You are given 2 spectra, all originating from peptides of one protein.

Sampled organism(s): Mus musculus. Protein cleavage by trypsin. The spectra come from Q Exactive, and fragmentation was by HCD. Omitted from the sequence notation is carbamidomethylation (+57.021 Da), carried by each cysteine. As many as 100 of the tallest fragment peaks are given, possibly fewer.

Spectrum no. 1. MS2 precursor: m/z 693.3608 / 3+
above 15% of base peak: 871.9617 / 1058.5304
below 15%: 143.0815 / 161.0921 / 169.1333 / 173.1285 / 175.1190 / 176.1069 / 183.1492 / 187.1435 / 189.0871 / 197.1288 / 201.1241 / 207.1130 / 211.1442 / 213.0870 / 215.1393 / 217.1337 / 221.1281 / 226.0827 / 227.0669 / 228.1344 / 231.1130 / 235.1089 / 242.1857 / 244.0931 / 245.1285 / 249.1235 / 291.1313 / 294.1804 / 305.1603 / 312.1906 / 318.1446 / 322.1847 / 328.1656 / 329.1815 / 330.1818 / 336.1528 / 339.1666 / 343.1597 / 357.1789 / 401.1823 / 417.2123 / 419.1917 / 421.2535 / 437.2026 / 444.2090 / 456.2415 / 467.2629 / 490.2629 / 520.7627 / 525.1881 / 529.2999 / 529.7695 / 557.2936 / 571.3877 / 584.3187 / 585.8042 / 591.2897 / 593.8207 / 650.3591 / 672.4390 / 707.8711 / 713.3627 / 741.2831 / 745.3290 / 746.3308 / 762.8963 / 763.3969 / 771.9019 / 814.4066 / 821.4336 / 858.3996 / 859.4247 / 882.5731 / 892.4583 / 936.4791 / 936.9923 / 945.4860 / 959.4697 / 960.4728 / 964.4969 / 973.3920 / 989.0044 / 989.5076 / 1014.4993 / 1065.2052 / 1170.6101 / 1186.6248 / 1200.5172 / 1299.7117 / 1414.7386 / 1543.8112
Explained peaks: 175.1190 -> y1 +R; 322.1847 -> y2 +F; 421.2535 -> y3 +V; 584.3187 -> y4 +Y; 713.3627 -> y5 +E; 357.1789 -> y5 2+; 814.4066 -> y6 +T; 1058.5304 -> y8 +PF; 529.7695 -> y8 2+; 1186.6248 -> y9 +K; 593.8207 -> y9 2+; 1299.7117 -> y10 +L; 650.3591 -> y10 2+; 1414.7386 -> y11 +D; 707.8711 -> y11 2+; 771.9019 -> y12 2+ +Q; 821.4336 -> y13 2+ +V; 871.9617 -> y14 2+ +T; 945.4860 -> y15 2+ +F; 989.0044 -> y16 2+ +S; 189.0871 -> b2 +TS; 336.1528 -> b3 +F; 437.2026 -> b4 +T; 305.1603 -> y2-NH3; 520.7627 -> y8-H2O 2+; 762.8963 -> y12-H2O 2+; 763.3969 -> y12-NH3 2+; 936.4791 -> y15-H2O 2+; 318.1446 -> b3-H2O; 419.1917 -> b4-H2O; 161.0921 -> a2; 173.1285 -> internal TV-CO; 201.1241 -> internal TV; 207.1130 -> internal SF-CO; 217.1337 -> internal PF-CO; 221.1281 -> internal FT-CO; 228.1344 -> internal VQ; 231.1130 -> internal FT-H2O; 235.1089 -> internal SF; 242.1857 -> internal LK; 244.0931 -> internal QD; 245.1285 -> internal PF; 249.1235 -> internal FT; 329.1815 -> internal TVQ; 343.1597 -> internal VQD; 444.2090 -> internal TVQD; 456.2415 -> internal VQDL; 989.5076 -> y16 2+ isotope
Sequences that fit:
  TSFTVQDLKPFTEYVFR	firm

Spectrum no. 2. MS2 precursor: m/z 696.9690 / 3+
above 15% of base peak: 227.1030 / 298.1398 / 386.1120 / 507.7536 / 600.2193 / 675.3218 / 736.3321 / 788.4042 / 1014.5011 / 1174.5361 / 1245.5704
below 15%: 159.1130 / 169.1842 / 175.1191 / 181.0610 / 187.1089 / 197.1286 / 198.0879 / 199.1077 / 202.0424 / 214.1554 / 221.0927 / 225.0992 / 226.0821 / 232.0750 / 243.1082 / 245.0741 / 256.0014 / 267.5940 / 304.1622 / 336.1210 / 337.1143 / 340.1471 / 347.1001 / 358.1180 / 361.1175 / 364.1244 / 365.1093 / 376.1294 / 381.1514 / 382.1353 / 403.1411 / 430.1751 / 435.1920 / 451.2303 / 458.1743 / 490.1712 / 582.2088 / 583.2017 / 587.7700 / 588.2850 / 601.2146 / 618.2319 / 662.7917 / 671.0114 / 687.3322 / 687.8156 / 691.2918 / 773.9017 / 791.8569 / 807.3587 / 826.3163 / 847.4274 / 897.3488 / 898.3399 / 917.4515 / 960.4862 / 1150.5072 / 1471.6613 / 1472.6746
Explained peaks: 175.1191 -> y1 +R; 304.1622 -> y2 +E; 451.2303 -> y3 +F; 588.2850 -> y4 +H; 675.3218 -> y5 +S; 788.4042 -> y6 +I; 917.4515 -> y7 +E; 1014.5011 -> y8 +P; 507.7536 -> y8 2+; 1174.5361 -> y9 +C; 587.7700 -> y9 2+; 1245.5704 -> y10 +A; 687.8156 -> y11 2+ +E; 1471.6613 -> y12 +P; 736.3321 -> y12 2+; 243.1082 -> b2 +QN; 403.1411 -> b3 +C; 490.1712 -> b4 +S; 618.2319 -> b5 +Q; 791.8569 -> y13-NH3 2+; 225.0992 -> b2-H2O; 226.0821 -> b2-NH3; 386.1120 -> b3-NH3; 600.2193 -> b5-H2O; 826.3163 -> b7-H2O; 897.3488 -> b8-H2O; 898.3399 -> b8-NH3; 691.2918 -> p-NH3 3+; 199.1077 -> internal PE-CO; 227.1030 -> internal PE; 232.0750 -> internal AC; 298.1398 -> internal PEA; 358.1180 -> internal CSQ-H2O; 361.1175 -> internal EAC; 376.1294 -> internal CSQ; 458.1743 -> internal PEAC; 1472.6746 -> y12 isotope
Sequences that fit:
  QNCSQPEACPEISHFER	firm

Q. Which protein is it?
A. Interleukin-6 receptor subunit beta (Il6st, Q00560).

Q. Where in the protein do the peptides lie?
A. TSFTVQDLKPFTEYVFR (280-296), QNCSQPEACPEISHFER (815-831).

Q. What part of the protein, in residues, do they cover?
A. 34 of 917 residues, which is 4%.